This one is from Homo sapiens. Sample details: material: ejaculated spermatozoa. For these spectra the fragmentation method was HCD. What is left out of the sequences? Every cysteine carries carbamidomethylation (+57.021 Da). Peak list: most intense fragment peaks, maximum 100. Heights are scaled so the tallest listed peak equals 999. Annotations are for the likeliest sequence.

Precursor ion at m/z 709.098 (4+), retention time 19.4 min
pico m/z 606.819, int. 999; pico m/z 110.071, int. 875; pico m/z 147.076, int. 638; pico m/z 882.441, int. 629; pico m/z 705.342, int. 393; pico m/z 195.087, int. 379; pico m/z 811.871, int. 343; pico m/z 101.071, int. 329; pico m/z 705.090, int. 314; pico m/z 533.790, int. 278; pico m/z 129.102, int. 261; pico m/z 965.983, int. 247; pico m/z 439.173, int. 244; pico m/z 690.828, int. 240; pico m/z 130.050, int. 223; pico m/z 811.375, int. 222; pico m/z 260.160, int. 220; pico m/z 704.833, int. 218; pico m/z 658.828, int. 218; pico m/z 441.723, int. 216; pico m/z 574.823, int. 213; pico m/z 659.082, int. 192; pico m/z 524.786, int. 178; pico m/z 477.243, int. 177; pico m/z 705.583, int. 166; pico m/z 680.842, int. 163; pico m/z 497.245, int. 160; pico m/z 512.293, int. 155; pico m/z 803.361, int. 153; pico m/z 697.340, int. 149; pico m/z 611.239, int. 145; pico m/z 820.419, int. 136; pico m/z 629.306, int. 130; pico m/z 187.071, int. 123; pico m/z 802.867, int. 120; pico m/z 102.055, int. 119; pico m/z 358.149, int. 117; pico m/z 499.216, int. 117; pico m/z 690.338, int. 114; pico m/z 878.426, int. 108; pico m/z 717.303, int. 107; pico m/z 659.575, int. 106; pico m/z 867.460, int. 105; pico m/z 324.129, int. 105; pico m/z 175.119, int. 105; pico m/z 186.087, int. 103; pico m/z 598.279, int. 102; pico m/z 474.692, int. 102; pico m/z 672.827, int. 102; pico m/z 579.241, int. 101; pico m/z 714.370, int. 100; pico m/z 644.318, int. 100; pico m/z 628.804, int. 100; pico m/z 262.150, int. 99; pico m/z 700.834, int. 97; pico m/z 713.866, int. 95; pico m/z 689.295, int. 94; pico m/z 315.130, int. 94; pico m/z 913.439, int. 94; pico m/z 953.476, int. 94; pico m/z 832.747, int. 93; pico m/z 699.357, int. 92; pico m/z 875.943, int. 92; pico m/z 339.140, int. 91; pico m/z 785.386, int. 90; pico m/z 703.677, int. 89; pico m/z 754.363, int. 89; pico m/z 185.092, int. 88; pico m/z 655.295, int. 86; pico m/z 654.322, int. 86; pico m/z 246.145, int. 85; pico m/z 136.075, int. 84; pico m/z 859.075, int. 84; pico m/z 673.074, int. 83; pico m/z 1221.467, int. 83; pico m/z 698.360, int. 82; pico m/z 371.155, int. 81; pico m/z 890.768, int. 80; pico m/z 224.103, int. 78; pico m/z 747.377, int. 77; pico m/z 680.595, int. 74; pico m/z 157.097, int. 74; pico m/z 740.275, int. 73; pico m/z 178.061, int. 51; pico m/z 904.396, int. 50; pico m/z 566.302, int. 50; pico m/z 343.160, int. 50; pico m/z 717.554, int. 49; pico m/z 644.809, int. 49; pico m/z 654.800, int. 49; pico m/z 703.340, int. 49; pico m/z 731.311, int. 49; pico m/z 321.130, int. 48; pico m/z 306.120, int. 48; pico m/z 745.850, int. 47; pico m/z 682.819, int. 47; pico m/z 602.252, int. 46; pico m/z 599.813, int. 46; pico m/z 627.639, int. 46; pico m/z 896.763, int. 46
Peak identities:
m/z 147.076: y1
m/z 260.160: y2
m/z 606.819: y10++
m/z 713.866: y12++
m/z 820.419: y14++
m/z 965.983: y16++
m/z 644.318: y16+++
m/z 658.828: y22++++
m/z 339.140: b3
m/z 811.375: b14++
m/z 130.050: y1-NH3
m/z 875.943: y15-NH3++
m/z 321.130: b3-H2O
m/z 802.867: b14-NH3++
m/z 704.833: p-NH3++++
m/z 358.149: GHY internal
m/z 101.071: imm. Q
m/z 102.055: imm. E
m/z 110.071: imm. H
m/z 136.075: imm. Y
m/z 659.082: y22++++ iso1
m/z 705.090: p-NH3++++ iso1
m/z 705.342: p-NH3++++ iso2
m/z 714.370: y12++ iso1
m/z 811.871: b14++ iso1
Sequence: NSHQNKGHYQNVVDVREEHSSKLQ [0.90]
PTMs: none
Share of listed intensity explained: 43%
Bonds covered: 8 of 23
From protein: Semenogelin-2 (SEMG2, Q02383)
Measured neutral mass: 2832.363 Da